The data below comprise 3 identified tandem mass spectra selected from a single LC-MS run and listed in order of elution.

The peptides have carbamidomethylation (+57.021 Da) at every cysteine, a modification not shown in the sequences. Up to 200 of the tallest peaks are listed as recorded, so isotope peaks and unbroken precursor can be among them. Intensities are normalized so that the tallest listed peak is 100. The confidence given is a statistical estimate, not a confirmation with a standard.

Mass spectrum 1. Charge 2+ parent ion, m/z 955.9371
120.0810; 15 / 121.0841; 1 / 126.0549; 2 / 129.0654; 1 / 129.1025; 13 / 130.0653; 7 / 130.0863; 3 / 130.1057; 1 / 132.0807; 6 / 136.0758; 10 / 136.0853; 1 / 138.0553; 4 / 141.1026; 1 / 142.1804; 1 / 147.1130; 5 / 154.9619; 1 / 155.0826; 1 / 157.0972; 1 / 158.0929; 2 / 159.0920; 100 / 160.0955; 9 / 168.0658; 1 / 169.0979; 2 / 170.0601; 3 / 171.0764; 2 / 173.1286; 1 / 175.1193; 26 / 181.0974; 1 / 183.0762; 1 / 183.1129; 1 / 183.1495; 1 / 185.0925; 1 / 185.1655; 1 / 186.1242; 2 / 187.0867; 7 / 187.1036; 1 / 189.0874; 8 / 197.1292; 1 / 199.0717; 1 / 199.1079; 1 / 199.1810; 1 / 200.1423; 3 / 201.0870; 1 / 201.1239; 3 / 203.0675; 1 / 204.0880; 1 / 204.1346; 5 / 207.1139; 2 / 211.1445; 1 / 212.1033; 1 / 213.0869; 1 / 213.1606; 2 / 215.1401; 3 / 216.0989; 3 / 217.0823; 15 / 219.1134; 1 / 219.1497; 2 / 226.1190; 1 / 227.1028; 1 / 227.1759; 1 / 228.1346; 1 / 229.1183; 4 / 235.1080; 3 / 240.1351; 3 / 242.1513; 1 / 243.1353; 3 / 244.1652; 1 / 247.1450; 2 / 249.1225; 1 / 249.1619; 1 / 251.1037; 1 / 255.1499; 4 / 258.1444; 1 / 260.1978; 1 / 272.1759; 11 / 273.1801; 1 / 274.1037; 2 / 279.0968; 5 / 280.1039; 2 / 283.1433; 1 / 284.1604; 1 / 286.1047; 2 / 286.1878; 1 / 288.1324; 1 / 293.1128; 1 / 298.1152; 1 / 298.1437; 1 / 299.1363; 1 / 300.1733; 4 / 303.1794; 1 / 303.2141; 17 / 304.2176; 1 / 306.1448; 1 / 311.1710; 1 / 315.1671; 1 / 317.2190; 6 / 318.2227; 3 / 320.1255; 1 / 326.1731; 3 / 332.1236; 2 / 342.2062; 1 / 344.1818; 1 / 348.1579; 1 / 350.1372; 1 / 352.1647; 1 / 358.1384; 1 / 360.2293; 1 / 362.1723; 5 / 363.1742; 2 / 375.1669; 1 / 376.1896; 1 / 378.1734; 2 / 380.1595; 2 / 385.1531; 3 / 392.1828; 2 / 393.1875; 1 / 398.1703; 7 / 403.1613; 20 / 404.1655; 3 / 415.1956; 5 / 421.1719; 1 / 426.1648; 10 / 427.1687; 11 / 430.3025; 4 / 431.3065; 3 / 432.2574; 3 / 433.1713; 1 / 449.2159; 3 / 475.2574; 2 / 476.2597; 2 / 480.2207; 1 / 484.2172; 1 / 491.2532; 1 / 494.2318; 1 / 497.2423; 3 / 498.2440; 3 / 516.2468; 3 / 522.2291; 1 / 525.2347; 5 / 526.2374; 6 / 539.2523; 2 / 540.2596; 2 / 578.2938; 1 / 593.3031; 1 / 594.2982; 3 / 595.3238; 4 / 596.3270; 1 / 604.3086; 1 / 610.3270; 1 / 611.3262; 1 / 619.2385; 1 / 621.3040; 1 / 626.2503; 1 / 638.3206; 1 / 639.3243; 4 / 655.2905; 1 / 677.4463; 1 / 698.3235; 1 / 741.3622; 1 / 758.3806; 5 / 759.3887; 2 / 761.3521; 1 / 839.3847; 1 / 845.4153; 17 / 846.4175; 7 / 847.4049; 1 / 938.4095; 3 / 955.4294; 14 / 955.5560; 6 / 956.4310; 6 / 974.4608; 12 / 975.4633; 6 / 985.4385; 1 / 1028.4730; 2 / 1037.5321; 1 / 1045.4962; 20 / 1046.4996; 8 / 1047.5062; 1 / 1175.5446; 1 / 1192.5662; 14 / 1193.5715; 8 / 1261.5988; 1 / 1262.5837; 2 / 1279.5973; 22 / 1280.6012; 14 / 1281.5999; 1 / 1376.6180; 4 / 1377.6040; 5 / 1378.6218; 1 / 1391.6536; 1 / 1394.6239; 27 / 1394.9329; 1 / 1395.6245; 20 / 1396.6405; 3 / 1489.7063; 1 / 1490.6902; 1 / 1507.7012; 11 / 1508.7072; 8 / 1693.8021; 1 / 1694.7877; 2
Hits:
1) SEWLDSFAESYYEKR at M+1: 0.99
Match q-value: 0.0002 | Species: Treponema denticola
Labelled peaks: 159.0920 immonium W, 1394.6239 y11, 175.1193 y1, 1279.5973 y10, 1045.4962 y8, 1395.6245 y11 13C, 403.1613 b3, 303.2141 y2, 845.4153 y6, 120.0810 immonium F, 217.0823 b2, 1280.6012 y10 13C, 955.4294 precursor^2, 1192.5662 y9, 974.4608 y7, 272.1759 WL-28 internal, 1507.7012 y12, 136.0758 immonium Y, 160.0955 immonium W 13C, 1508.7072 y12 13C, 189.0874 a2, 1046.4996 y8 13C, 1193.5715 y9 13C, 846.4175 y6 13C, 975.4633 y7 13C, 415.1956 WLD internal, 1377.6040 y11-17, 758.3806 y5, 595.3238 y4, 229.1183 LD internal, 300.1733 WL internal, 1376.6180 y11-18, 240.1351 EK-18 internal, 201.1239 LD-28 internal, 516.2468 b4, 404.1655 b3 13C, 432.2574 y3, 235.1080 SF internal, 385.1531 b3-18, 158.0929 y1-17, 759.3887 y5 13C, 332.1236 DSF-18 internal, 207.1139 SF-28 internal, 1028.4730 y8-17, 121.0841 immonium F 13C, 1693.8021 y13, 286.1878 y2-17, 293.1128 YE internal, 199.0717 b2-18, 219.1134 FA internal, 1490.6902 y12-17, 1281.5999 y10 13C2, 578.2938 y4-17, 258.1444 EK internal, 1047.5062 y8 13C2, 203.0675 DS internal, 741.3622 y5-17, 201.0870 AE internal, 421.1719 DSFA internal, 304.2176 y2 13C, 288.1324 SFA-18 internal, 348.1579 FAE internal, 306.1448 SFA internal, 183.0762 AE-18 internal, 350.1372 DSF internal, 847.4049 y13^2, 1175.5446 y9-17, 596.3270 y4 13C, 273.1801 WL-28 internal 13C, 1489.7063 y12-18, 251.1037 SY internal, 375.1669 a3

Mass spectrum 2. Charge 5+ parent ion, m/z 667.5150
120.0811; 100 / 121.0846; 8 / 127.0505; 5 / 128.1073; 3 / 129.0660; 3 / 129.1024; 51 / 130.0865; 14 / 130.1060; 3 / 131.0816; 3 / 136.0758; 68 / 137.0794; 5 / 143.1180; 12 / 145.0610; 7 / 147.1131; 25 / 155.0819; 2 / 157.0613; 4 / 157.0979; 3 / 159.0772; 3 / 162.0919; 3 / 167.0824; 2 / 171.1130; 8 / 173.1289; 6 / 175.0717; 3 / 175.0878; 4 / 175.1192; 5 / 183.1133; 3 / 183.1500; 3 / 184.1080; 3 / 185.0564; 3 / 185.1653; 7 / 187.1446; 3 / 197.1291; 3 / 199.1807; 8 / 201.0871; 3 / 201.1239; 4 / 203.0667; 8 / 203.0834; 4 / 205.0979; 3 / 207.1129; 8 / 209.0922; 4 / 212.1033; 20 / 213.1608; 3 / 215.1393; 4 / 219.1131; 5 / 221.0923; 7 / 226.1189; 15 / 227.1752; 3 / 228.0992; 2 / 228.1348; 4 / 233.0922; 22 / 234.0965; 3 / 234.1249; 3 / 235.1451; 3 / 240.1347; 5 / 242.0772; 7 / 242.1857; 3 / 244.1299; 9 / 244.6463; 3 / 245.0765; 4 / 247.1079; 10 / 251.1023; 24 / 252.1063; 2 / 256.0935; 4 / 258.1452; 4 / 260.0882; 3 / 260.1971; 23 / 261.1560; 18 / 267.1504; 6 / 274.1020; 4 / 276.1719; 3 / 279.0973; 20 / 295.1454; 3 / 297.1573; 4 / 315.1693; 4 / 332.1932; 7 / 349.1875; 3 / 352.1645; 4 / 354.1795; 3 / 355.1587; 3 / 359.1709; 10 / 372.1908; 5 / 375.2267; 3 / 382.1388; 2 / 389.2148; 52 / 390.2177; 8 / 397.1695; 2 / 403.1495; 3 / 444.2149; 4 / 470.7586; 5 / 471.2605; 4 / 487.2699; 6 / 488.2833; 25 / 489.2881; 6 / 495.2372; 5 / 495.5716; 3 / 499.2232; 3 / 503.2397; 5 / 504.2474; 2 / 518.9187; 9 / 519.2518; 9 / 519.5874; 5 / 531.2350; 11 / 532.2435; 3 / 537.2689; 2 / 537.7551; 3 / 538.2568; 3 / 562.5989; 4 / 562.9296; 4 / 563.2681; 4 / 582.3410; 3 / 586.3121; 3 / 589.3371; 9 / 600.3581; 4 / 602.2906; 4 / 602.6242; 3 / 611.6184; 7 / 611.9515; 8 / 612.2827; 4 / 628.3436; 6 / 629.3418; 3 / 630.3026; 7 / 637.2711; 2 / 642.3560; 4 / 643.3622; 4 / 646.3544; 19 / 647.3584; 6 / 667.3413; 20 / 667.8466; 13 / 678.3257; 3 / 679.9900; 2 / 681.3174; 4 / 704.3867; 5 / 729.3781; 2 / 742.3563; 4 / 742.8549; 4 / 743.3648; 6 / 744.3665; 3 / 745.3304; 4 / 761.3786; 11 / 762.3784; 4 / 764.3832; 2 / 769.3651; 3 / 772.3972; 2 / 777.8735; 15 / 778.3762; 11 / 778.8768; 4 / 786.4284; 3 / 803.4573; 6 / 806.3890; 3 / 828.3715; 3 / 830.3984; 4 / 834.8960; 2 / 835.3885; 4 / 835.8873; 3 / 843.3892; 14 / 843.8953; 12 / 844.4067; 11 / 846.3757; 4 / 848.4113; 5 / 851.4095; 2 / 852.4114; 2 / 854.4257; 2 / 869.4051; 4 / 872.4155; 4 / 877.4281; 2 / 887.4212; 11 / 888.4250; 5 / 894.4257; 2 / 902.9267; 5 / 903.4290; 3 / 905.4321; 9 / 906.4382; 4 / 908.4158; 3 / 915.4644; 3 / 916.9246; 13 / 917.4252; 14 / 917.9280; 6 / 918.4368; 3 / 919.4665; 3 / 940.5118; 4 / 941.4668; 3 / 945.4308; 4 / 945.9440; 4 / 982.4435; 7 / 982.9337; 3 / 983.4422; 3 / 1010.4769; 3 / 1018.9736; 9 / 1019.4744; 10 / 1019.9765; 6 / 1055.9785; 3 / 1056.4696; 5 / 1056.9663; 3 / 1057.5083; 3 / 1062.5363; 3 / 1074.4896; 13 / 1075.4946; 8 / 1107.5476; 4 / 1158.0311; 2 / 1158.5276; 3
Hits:
1) YDPNFKLEDKDMHQAMFFGLGSDGTVGANK at M+1: 0.90
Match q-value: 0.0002 | Species: Treponema denticola
Labelled peaks: 120.0811 immonium F, 136.0758 immonium Y, 389.2148 y4, 129.1024 y1-18, 488.2833 y5, 147.1131 y1, 251.1023 a2, 212.1033 PN internal, 279.0973 b2, 646.3544 y7, 261.1560 y2, 777.8735 y16-17^2, 130.0865 y1-17, 917.4252 b15^2 13C, 916.9246 b15^2, 143.1180 GL-28 internal, 761.3786 y8, 887.4212 y10-18, 778.3762 y16-17^2 13C, 359.1709 PNF internal, 905.4321 y10, 589.3371 y6, 244.1299 y2-17, 390.2177 y4 13C, 121.0846 immonium F 13C, 611.9515 b15^3 13C, 203.0667 SD internal, 171.1130 GL internal, 332.1932 y3, 242.0772 GSD-18 internal, 145.0610 GS internal, 982.4435 b16^2, 611.6184 b15^3, 647.3584 y7 13C, 173.1289 TV-28 internal, 917.9280 b15^2 13C2, 743.3648 y8-18, 267.1504 FF-28 internal, 487.2699 PNFK internal, 628.3436 y7-18, 489.2881 y5 13C, 372.1908 y4-17, 888.4250 y10-18 13C, 240.1347 LGS-18 internal, 495.2372 b8-18^2, 848.4113 y9, 127.0505 GS-18 internal, 137.0794 immonium Y 13C, 228.1348 GLG internal, 274.1020 DGT internal, 256.0935 DGT-18 internal, 762.3784 y8 13C, 742.3563 y15-17^2, 612.2827 b15^3 13C2, 352.1645 FFG internal, 778.8768 y16-17^2 13C2, 315.1693 y3-17, 201.1239 TV internal, 742.8549 y15-17^2 13C, 906.4382 y10 13C, 830.3984 y9-18, 203.0834 AM internal, 444.2149 y10-18^2, 258.1452 LGS internal, 245.0765 ED internal, 276.1719 FK internal, 242.1857 KL internal, 131.0816 y2^2, 1055.9785 b17^2, 184.1080 PN-28 internal, 260.0882 GSD internal, 159.0772 GT internal, 183.1133 TV-18 internal, 175.0717 SD-28 internal, 744.3665 y8-18 13C, 130.1060 y1-18 13C, 157.0979 VG internal, 129.0660 GA internal, 205.0979 FG internal, 185.0564 SD-18 internal, 244.6463 y5^2, 295.1454 FF internal, 918.4368 b15^2 13C3, 629.3418 y7-18 13C, 252.1063 a2 13C

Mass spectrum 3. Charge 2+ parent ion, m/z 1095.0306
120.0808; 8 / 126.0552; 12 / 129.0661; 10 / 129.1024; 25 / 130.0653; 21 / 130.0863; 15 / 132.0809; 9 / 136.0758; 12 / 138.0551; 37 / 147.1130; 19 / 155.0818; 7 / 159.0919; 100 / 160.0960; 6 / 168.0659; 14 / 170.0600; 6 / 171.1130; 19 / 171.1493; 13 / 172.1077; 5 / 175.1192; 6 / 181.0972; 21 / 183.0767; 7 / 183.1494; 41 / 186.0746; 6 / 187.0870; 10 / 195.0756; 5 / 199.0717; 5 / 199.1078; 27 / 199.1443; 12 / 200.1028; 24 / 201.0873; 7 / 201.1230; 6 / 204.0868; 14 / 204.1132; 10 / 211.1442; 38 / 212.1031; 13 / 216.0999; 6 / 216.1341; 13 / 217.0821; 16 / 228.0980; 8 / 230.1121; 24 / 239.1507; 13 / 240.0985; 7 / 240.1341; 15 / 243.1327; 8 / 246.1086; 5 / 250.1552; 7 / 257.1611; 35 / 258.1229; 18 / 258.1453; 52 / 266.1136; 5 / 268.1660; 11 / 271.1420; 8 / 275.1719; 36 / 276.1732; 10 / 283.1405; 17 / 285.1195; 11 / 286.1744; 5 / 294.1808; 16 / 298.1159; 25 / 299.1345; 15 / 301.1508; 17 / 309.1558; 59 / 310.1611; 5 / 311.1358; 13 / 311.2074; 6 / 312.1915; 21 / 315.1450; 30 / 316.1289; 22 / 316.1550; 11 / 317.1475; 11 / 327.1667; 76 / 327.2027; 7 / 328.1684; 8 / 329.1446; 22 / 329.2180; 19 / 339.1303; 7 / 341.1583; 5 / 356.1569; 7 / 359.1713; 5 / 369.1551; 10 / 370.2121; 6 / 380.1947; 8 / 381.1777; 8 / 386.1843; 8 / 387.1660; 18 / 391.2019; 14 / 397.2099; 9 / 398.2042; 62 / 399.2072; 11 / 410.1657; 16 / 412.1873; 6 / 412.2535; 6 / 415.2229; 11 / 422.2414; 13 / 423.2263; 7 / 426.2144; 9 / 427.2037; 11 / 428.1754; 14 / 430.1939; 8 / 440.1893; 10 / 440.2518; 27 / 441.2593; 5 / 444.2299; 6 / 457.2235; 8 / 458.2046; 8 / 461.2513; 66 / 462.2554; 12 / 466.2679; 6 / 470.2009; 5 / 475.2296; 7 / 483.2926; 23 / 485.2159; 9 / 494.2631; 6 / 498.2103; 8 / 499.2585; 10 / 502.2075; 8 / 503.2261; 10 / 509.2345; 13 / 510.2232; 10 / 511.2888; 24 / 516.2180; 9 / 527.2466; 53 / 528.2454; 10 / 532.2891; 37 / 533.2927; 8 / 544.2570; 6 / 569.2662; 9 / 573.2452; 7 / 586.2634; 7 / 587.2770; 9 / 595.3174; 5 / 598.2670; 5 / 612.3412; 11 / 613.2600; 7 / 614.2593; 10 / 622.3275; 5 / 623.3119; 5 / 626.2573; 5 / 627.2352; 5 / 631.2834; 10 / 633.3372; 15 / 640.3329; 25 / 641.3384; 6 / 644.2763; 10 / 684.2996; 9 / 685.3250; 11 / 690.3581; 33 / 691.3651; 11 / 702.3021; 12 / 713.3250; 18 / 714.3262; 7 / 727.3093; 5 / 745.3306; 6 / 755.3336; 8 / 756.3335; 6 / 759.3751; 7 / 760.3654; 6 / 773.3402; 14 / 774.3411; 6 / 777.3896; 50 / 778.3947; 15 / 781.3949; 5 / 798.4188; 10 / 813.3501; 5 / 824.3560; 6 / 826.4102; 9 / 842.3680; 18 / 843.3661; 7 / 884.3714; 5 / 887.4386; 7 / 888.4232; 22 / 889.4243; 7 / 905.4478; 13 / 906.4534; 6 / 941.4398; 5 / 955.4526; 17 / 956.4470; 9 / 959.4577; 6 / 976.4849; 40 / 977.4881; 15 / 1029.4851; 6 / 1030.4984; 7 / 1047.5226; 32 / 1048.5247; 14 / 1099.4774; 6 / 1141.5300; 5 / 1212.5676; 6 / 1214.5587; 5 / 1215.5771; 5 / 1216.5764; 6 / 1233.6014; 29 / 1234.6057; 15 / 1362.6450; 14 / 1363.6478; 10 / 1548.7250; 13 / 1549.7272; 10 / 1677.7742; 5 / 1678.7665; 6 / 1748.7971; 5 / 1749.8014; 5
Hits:
1) LPTQAEWEWAAQSGTAWQK at M+1: 0.99
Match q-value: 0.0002 | Species: Treponema denticola
Labelled peaks: 159.0919 immonium W, 327.1667 PTQ internal, 461.2513 y3, 398.2042 PTQA internal, 309.1558 PTQ-18 internal, 527.2466 PTQAE internal, 258.1453 y2-17, 777.3896 y7, 183.1494 a2, 976.4849 y9, 211.1442 b2, 532.2891 y4, 275.1719 y2, 257.1611 y2-18, 690.3581 y6, 1047.5226 y10, 1233.6014 y11, 440.2518 b4, 640.3329 b6, 129.1024 y1-18, 230.1121 GTA internal, 511.2888 b5, 483.2926 a5, 329.1446 QAE internal, 888.4232 y8-17, 312.1915 b3, 147.1130 y1, 387.1660 AEW internal, 713.3250 PTQAEW internal, 301.1508 TQA internal, 955.4526 b8, 283.1405 TQA-18 internal, 294.1808 b3-18, 633.3372 y5, 130.0863 y1-17, 778.3947 y7 13C, 977.4881 y9 13C, 1234.6057 y11 13C, 1362.6450 y12, 1048.5247 y10 13C, 212.1031 GTA-18 internal, 905.4478 y8, 311.1358 QAE-18 internal, 422.2414 b4-18, 1548.7250 y13, 462.2554 y3 13C, 691.3651 y6 13C, 399.2072 PTQA internal 13C, 317.1475 SGTA internal, 276.1732 y2 13C, 528.2454 PTQAE internal 13C, 1363.6478 y12 13C, 798.4188 a7, 1549.7272 y13 13C, 369.1551 AEW-18 internal, 826.4102 b7, 328.1684 PTQ internal 13C, 458.2046 EWAA internal, 457.2235 WAAQ internal, 228.0980 SGT-18 internal, 502.2075 WEW internal, 271.1420 AAQ internal, 430.1939 TQAE internal, 533.2927 y4 13C, 386.1843 AWQ internal, 573.2452 WEWA internal, 714.3262 PTQAEW internal 13C, 889.4243 y8-17 13C, 887.4386 y8-18, 1030.4984 y10-17, 759.3751 y7-18, 423.2263 b4-17, 959.4577 y9-17, 1212.5676 b10, 1678.7665 y14 13C, 760.3654 y7-17, 906.4534 y8 13C, 1216.5764 y11-17, 641.3384 b6 13C, 160.0960 immonium W 13C, 494.2631 b5-17, 412.2535 a4, 246.1086 SGT internal, 1677.7742 y14, 1749.8014 y15 13C, 1141.5300 b9, 1748.7971 y15, 341.1583 TAW-18 internal, 310.1611 PTQ-18 internal 13C, 441.2593 b4 13C, 359.1713 TAW internal

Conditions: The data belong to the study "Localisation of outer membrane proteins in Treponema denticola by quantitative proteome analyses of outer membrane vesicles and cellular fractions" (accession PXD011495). Sample species: Treponema denticola ATCC 35405. SDS-PAGE for 6 min, in-gel trypsin digestion, Orbitrap (Q Exactive) LC-MS/MS, label-free quantification with MaxQuant. Experimental condition: strain: ATCC 35405. Protein cleavage by trypsin. How were the spectra acquired? On Q Exactive, using HCD.